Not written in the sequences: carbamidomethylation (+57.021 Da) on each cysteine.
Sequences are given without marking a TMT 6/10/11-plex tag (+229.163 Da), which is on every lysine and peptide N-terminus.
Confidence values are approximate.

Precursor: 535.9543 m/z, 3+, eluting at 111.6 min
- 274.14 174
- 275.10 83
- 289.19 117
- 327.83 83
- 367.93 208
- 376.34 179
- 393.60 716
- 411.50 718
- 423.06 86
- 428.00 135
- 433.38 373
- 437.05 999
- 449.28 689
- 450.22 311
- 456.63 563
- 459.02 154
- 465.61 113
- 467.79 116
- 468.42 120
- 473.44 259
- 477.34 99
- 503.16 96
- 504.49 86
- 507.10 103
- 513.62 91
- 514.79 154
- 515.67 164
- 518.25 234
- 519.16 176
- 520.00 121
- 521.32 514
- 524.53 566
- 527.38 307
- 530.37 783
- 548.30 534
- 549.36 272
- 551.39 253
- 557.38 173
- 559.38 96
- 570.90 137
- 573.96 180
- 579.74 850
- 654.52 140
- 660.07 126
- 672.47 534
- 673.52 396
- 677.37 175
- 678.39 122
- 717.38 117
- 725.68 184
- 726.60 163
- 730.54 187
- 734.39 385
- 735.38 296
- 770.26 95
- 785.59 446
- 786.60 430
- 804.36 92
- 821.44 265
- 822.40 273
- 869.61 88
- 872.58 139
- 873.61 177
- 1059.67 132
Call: ELSLLSGEVCNR (confident)
Formula: C64[13C]4H117N18[15N]O23S
Theoretical neutral mass: 1604.8395 Da
Intensity explained: 46%
Backbone bonds with an ion: 8 of 11
Observed mass: 1604.841 Da
Order not fixed by the main ion series: E1-S3, N11-R12
Peak labels:
y2	289.19
y6²⁺	367.93
y7²⁺	411.50
b6-H2O²⁺	428.00
b6²⁺	437.05
y3	449.28
b7-H2O²⁺	456.63
b7²⁺	465.61
y8²⁺	467.79
y9²⁺	524.53
y4	548.30
b3	559.38
b9²⁺	579.74
b4	672.47
y5	677.37
y6-NH3	717.38
y6	734.39
b5	785.59
y7-NH3	804.36
y7	821.44
b6	872.58

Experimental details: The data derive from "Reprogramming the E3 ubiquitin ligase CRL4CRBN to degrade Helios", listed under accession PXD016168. Sample: Homo sapiens. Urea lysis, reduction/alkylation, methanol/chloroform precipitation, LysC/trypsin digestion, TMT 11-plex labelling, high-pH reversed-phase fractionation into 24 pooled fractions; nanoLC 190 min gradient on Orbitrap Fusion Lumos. Sample details: run type: fraction series; strain: Jurkat; material: cells; health: T-cell acute lymphoblastic leukemia cell line; time: 4 hours; tmt channels: vehicle (DMSO) x3, ALV1 1 µM, ALV2 1 µM; fraction: 20. The protease used was trypsin. For these measurements the instrument was Orbitrap Fusion Lumos and fragmentation was done by CID. Expect fragment mass errors of up to 0.5 m/z.